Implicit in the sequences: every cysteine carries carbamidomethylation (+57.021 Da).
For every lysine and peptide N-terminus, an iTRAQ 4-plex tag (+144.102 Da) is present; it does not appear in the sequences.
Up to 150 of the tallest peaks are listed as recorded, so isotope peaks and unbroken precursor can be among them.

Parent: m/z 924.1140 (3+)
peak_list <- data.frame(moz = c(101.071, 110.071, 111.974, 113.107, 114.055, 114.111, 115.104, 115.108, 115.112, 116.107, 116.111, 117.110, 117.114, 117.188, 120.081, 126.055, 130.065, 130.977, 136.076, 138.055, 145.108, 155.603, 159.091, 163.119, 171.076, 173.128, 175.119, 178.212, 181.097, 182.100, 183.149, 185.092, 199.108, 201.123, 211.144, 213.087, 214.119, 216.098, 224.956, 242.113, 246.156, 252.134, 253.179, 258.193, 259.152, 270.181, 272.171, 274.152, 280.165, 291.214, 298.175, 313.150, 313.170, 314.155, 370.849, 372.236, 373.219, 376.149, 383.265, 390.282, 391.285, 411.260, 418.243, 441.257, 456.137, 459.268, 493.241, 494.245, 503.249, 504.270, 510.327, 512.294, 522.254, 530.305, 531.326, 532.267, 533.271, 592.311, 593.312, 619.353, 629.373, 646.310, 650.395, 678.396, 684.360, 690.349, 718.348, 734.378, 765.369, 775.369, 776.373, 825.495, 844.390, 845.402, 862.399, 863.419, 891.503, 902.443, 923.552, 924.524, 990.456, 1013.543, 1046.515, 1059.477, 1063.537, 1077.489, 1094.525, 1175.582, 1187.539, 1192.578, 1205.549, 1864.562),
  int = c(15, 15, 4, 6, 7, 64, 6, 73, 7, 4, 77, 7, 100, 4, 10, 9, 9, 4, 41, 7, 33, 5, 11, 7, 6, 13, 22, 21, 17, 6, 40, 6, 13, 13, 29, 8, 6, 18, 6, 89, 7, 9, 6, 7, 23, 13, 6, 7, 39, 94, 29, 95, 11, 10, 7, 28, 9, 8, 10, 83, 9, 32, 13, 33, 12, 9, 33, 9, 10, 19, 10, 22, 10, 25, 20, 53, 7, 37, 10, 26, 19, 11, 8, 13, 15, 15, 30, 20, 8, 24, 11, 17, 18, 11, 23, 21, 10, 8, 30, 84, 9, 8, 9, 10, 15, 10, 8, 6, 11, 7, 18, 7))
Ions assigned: [(117.114, "tag reporter"), (313.150, "int(SQP)"), (291.214, "y1"), (390.282, "y2"), (116.111, "tag reporter"), (115.108, "tag reporter"), (114.111, "tag reporter"), (532.267, "b3"), (136.076, "immonium Y"), (145.108, "cleaved tag"), (718.348, "b4"), (372.236, "b2"), (619.353, "y4"), (775.369, "b5"), (862.399, "b6"), (259.152, "b1"), (863.419, "y6"), (734.378, "y5"), (504.270, "a3"), (844.390, "b6-H2O"), (1205.549, "b9"), (690.349, "a4"), (1063.537, "y8"), (101.071, "immonium Q"), (159.091, "immonium W"), (776.373, "b5 isotope"), (1187.539, "b9-H2O"), (1059.477, "b8-H2O"), (314.155, "int(SQP) isotope"), (503.249, "int(PLYE)"), (1077.489, "b8"), (391.285, "y2 isotope"), (1046.515, "y8-NH3"), (990.456, "b7"), (117.110, "tag reporter"), (533.271, "b3 isotope"), (115.112, "tag reporter"), (1192.578, "y9"), (115.104, "tag reporter"), (116.107, "tag reporter")]
Call: NLCWGSQSQPLYETVEDNDVK (99%)
Modifications: only the fixed ones; Formula: C114[13C]6H184N30[15N]2O41S; Error: +1.5 ppm; Share of listed intensity explained: 51%; Bonds covered: 16 of 20; Organism: Mus musculus; Observed mass: 2769.320 Da

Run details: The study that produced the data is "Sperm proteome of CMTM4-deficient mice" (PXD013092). This one is from Mus musculus. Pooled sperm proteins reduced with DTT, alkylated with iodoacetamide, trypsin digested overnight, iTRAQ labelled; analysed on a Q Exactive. Sample details: material: sperm; itraq mix: Cmtm4 knockout and wild type. Protease: trypsin. Recorded on Q Exactive.